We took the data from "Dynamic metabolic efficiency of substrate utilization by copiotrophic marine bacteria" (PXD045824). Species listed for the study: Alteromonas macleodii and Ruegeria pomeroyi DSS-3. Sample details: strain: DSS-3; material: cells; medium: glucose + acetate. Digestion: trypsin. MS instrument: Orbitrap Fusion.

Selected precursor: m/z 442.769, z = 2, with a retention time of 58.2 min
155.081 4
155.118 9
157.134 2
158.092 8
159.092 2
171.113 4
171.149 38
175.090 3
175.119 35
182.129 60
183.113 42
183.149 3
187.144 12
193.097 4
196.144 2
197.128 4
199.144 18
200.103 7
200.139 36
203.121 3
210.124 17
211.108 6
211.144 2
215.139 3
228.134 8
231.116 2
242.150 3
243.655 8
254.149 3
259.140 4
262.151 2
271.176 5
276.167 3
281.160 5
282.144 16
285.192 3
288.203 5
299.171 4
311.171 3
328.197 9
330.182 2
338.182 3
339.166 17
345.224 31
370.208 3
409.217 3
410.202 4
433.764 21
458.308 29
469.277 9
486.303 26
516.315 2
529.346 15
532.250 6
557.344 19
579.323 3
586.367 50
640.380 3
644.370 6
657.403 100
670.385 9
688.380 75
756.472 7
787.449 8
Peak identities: 175.119 -> y1 +R, 288.203 -> y2 +L, 345.224 -> y3 +G, 458.308 -> y4 +L, 529.346 -> y5 +A, 586.367 -> y6 +G, 657.403 -> y7 +A, 756.472 -> y8 +V, 228.134 -> b2 +QV, 299.171 -> b3 +A, 158.092 -> y1-NH3, 328.197 -> y3-NH3, 640.380 -> y7-NH3, 210.124 -> b2-H2O, 211.108 -> b2-NH3, 281.160 -> b3-H2O, 282.144 -> b3-NH3, 338.182 -> b4-H2O, 339.166 -> b4-NH3, 409.217 -> b5-H2O, 410.202 -> b5-NH3, 579.323 -> b7-H2O, 200.139 -> a2, 271.176 -> a3, 433.764 -> p-H2O++, 171.113 -> internal VA, 200.103 -> internal AGA, 242.150 -> internal GAL
Proposed sequence: QVAGALGLR (confidence 99%)
PTMs: none
Matched intensity: 53%
Protein's organism: Ruegeria pomeroyi
Neutral mass: 883.523 Da
Residues the ladder does not order: none
Probably co-isolated: VVMAPLTR (2+), giving 199.144 -> b2, 276.167 -> y2, 330.182 -> b3, 486.303 -> y4, 557.344 -> y5, 688.380 -> y6, 787.449 -> y7